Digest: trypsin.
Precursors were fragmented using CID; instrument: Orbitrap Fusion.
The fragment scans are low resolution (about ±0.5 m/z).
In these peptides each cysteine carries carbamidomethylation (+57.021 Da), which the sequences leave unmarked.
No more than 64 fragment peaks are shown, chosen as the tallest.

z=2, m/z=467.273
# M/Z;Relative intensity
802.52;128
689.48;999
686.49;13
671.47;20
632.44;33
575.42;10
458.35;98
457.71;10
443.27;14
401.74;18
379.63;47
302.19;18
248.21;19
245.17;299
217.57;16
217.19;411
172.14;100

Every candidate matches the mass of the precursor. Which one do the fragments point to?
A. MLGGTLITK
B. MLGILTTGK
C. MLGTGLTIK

(A)

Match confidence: 99%
Fragment matches: y2 = 248.21, y6 = 632.44, y7 = 689.48, y8 = 802.52, b2 = 245.17, b3 = 302.19, b7 = 686.49, y7-H2O = 671.47, a2 = 217.19, precursor-H2O 2+ = 458.35